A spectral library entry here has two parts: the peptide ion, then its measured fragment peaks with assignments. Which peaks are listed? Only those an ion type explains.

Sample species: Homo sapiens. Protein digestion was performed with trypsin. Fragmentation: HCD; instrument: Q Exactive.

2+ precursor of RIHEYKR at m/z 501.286
```
110.071:3 "Imm-H"
112.087:10 "Imm-R-NH3"
136.075:3 "Imm-Y"
157.108:11 "y1-H2O"
158.092:6 "y1-NH3"
175.119:84 "y1"
242.197:3 "a2"
253.166:5 "b2-NH3"
286.187:3 "y2-NH3"
303.213:3 "y2"
366.693:11 "y5 2+"
390.224:3 "b3-NH3"
407.252:7 "b3"
414.229:6 "b6 2+"
423.235:6 "y6 2+"
449.249:4 "y3-NH3"
466.277:20 "y3"
492.277:7 "prec-H2O 2+"
492.771:100 "prec-NH3 2+"
508.298:4 "a4"
519.267:5 "b4-NH3"
536.293:22 "b4"
595.318:9 "y4"
671.360:5 "a5"
682.326:5 "b5-NH3"
699.356:11 "b5"
715.349:3 "y5-NH3"
732.376:22 "y5"
810.424:17 "b6-NH3"
827.450:63 "b6"
845.461:24 "y6"
```
Certainty: 99%

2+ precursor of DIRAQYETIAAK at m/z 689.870
```
102.055:5 "Imm-E"
129.102:100 "y1-H2O"
130.086:53 "y1-NH3"
136.076:21 "Imm-Y"
147.113:97 "y1"
200.139:11 "y2-H2O"
201.123:24 "a2"
218.150:75 "y2"
231.097:5 "internal-ET"
289.187:58 "y3"
438.713:7 "b7 2+"
480.233:21 "b8-H2O 2+"
489.238:33 "b8 2+"
503.319:12 "y5"
536.774:13 "b9-H2O 2+"
545.780:6 "b9 2+"
584.313:14 "b5"
632.355:89 "y6"
747.374:13 "b6"
876.419:38 "b7"
959.455:38 "b8-H2O"
977.466:100 "b8"
1062.554:42 "a9"
1090.549:41 "b9"
1133.594:34 "y10-NH3"
1161.588:69 "b10"
1204.631:26 "a11"
1232.623:47 "b11"
```
Certainty: 99%

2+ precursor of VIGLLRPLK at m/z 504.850
```
129.102:6 "y1-H2O"
130.086:2 "y1-NH3"
143.118:1 "internal-IG-CO"
147.113:3 "y1"
171.113:1 "internal-IG"
185.165:51 "a2"
213.159:10 "b2"
270.180:7 "b3"
284.197:2 "internal-IGL"
357.249:3 "y3"
370.262:1 "y6 2+"
398.773:4 "y7 2+"
440.297:6 "internal-GLLR"
455.315:8 "y8 2+"
513.350:4 "y4"
626.433:11 "y5"
652.449:2 "b6"
739.517:5 "y6"
779.512:5 "y7-NH3"
796.537:100 "y7"
834.590:2 "a8"
862.587:1 "b8"
909.621:11 "y8"
```
Certainty: 99%

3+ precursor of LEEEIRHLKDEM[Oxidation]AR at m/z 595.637
```
102.055:8 "Imm-E"
110.071:7 "Imm-H"
175.119:8 "y1"
215.139:77 "a2"
243.134:45 "b2"
259.092:4 "internal-EE"
372.175:5 "b3"
383.180:4 "y6 2+"
439.722:6 "y7 2+"
454.233:9 "b7 2+"
458.235:15 "y4-CH4SO"
510.777:6 "b8 2+"
514.926:8 "y12 3+"
522.233:19 "y4"
554.304:4 "y9-CH4SO 2+"
557.940:8 "y13 3+"
558.275:9 "y13 3+ M+1"
573.262:15 "y5-CH4SO"
574.303:60 "prec-CH4SO 3+"
574.823:8 "b9 2+"
586.302:6 "y9 2+"
589.633:5 "prec-H2O 3+"
589.965:7 "prec-NH3 3+"
610.845:18 "y10-CH4SO 2+"
637.259:22 "y5"
642.844:21 "y10 2+"
675.367:15 "y11-CH4SO 2+"
701.354:15 "y6-CH4SO"
707.364:22 "y11 2+"
739.887:90 "y12-CH4SO 2+"
762.881:13 "y12-H2O 2+"
763.378:19 "y12-NH3 2+"
765.352:19 "y6"
770.402:11 "b6"
771.886:100 "y12 2+"
804.408:69 "y13-CH4SO 2+"
814.438:4 "y7-CH4SO"
827.401:14 "y13-H2O 2+"
836.407:70 "y13 2+"
878.438:4 "y7"
879.466:4 "a7"
907.456:21 "b7"
951.502:4 "y8-CH4SO"
1020.545:7 "b8"
```
Certainty: 99%

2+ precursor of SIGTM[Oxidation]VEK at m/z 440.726
```
102.055:4 "Imm-E"
129.102:25 "y1-H2O"
130.086:8 "y1-NH3"
147.113:12 "y1"
173.128:100 "a2"
183.113:3 "b2-H2O"
201.123:9 "b2"
240.134:5 "b3-H2O"
258.145:5 "b3"
276.154:5 "y2"
288.101:1 "internal-GTM[Oxidation]-H2O"
306.111:6 "internal-GTM[Oxidation]"
341.181:2 "b4-H2O"
375.223:3 "y3"
405.179:2 "internal-GTM[Oxidation]V"
458.260:1 "y4-CH4SO"
522.259:1 "y4"
616.329:39 "y6-CH4SO"
623.303:1 "y5"
662.316:7 "y6-H2O"
680.325:39 "y6"
```
Certainty: 99%